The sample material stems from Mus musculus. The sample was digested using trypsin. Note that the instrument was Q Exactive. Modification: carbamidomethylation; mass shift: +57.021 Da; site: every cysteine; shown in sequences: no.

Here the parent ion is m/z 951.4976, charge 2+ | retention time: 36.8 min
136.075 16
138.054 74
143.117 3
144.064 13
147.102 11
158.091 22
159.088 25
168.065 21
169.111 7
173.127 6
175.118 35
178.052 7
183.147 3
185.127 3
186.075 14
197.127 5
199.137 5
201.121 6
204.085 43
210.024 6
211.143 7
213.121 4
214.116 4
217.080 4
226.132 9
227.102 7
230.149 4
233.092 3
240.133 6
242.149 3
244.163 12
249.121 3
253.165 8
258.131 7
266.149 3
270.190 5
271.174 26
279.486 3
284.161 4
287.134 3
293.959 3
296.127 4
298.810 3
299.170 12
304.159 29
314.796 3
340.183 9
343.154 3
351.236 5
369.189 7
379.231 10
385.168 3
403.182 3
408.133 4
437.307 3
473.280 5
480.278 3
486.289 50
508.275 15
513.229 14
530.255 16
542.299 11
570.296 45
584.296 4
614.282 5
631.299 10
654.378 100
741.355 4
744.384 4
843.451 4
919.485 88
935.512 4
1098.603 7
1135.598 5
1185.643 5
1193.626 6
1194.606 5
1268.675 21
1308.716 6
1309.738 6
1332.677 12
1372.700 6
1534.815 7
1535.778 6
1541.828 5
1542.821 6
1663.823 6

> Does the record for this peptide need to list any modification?
Affirmative: oxidation on M6.

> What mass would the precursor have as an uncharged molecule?
1900.981 Da, i.e. (m/z − 1.00728) × 2.

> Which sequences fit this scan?
LRQGDM(ox)SLAAVLTPEER
Probability: 99%

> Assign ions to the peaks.
158.091,y1-NH3
175.118,y1
242.149,int. AAV
253.165,b2-NH3
270.190,b2
287.134,y2-NH3
304.159,y2
513.229,y4-NH3
530.255,y4
542.299,a5
570.296,b5
614.282,y5-NH3
631.299,y5
744.384,y6
843.451,y7
919.485,parent-CH4SO 2+
1098.603,y10
1185.643,y11
1268.675,y12-CH4SO
1308.716,b13-CH4SO
1332.677,y12
1372.700,b13
1534.815,b15-CH4SO

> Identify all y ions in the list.
y1, y2, y4, y5, y6, y7, y10, y11 and y12.

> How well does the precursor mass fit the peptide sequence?
Using the theoretical m/z of 951.4911, one obtains an error of +6.8 ppm.

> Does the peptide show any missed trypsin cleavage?
1, located after R2.